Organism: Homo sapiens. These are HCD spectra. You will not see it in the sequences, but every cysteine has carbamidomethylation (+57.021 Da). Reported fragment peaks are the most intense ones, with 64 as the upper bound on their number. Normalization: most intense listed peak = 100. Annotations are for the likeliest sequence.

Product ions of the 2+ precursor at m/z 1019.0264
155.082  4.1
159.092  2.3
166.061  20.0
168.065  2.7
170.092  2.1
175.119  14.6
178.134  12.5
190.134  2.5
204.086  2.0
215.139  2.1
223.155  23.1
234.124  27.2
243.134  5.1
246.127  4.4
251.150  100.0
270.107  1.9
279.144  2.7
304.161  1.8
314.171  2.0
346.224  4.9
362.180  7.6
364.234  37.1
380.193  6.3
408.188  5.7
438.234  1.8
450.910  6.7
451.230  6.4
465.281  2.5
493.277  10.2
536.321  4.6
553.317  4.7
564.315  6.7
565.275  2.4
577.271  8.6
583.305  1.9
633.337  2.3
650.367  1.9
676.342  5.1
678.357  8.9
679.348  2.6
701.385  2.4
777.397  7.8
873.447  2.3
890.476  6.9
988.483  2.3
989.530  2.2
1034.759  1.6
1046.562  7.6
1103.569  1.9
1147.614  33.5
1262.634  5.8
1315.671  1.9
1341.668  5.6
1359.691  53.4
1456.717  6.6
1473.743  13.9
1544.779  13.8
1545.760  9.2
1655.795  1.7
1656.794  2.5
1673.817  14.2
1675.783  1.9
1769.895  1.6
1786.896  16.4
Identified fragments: [(175.12, "y1 +R"), (304.16, "y2 +E"), (577.27, "y4 +SW"), (676.34, "y5 +V"), (777.40, "y6 +T"), (890.48, "y7 +L"), (989.53, "y8 +V"), (1046.56, "y9 +G"), (1147.61, "y10 +T"), (1262.63, "y11 +D"), (1359.69, "y12 +P"), (1473.74, "y13 +N"), (1544.78, "y14 +A"), (1673.82, "y15 +E"), (1786.90, "y16 +L"), (251.15, "b2 +LH"), (364.23, "b3 +L"), (493.28, "b4 +E"), (564.32, "b5 +A"), (678.36, "b6 +N"), (873.45, "y7-NH3"), (1341.67, "y12-H2O"), (1456.72, "y13-NH3"), (1655.80, "y15-H2O"), (1656.79, "y15-NH3"), (346.22, "b3-H2O"), (223.16, "a2"), (465.28, "a4"), (536.32, "a5"), (650.37, "a6"), (215.14, "int(LT)"), (243.13, "int(LE)"), (314.17, "int(LEA)"), (362.18, "int(HLE-H2O)"), (380.19, "int(HLE)"), (451.23, "int(HLEA)"), (583.31, "int(PDTGVL)"), (159.09, "imm. W")]
Proposed peptide: LHLEANPDTGVLTVSWER
Estimated confidence: confident
Formula: C90H141N25O29
Mass error: +2.7 ppm
Share of listed intensity explained: 78%
Protein: Fibronectin (FN1, P02751)
Position in protein: 1180-1197
Protein's organism: Homo sapiens
Neutral mass: 2036.038 Da
Order not fixed by the main ion series: L1-H2, S15-W16